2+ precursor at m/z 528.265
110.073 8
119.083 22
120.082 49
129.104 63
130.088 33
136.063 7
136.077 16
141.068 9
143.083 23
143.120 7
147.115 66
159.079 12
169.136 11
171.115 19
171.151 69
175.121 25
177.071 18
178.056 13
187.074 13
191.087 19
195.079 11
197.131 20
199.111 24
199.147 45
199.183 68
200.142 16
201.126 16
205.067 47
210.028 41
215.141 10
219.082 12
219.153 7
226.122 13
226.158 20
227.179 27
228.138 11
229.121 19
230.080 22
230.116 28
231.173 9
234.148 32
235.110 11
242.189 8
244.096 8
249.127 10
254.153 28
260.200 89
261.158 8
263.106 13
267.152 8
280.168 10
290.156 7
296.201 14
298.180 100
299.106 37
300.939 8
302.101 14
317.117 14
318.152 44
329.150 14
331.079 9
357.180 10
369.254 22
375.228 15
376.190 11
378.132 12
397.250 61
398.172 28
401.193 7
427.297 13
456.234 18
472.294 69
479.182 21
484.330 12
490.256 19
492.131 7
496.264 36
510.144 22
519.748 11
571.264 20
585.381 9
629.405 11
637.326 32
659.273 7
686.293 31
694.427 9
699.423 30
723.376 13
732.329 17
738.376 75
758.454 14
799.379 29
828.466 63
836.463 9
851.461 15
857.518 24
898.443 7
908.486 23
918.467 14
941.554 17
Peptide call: M[+15.9949]GLTFDDIK [0.99]
PTMs: oxidation on M1
Chemical formula: C46H74N10O16S
Calculated monoisotopic mass: 1054.5005 Da
Intensity explained: 32%
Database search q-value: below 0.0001
Neutral mass: 1054.515 Da
Residues the ladder does not order: none
Peaks accounted for: 120.082 Imm-F, 129.104 y1-H2O, 130.088 y1-NH3, 141.068 b2-CH4SO, 147.115 y1, 177.071 a2, 205.067 b2, 242.189 y2-H2O, 254.153 b3-CH4SO, 260.200 y2, 290.156 a3, 318.152 b3, 375.228 y3, 378.132 internal-FDD, 401.193 b4-H2O, 479.182 internal-TFDD, 490.256 y4, 496.264 parent-CH4SO^2, 519.748 parent-NH3^2, 637.326 y5, 732.329 b7-CH4SO, 738.376 y6, 851.461 y7, 908.486 y8
Another precursor seems to contribute: ILENIPLSR [z=2] - 175.121 y1, 227.179 b2, 472.294 y4, 585.381 y5, 699.423 y6, 828.466 y7, 941.554 y8

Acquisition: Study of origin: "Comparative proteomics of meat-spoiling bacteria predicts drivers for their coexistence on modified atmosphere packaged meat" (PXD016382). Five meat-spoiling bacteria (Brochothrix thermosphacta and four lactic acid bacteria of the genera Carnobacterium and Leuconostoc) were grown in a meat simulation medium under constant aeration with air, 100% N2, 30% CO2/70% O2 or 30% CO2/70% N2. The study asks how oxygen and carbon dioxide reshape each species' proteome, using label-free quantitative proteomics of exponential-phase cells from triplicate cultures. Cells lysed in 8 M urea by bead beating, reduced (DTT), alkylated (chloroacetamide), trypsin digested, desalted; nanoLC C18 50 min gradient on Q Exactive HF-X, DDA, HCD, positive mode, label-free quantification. Sample details: material: bacterial cells; medium: meat simulation medium; time: exponential growth phase. Proteolytic enzyme: trypsin. These are HCD spectra acquired on Q Exactive HF-X.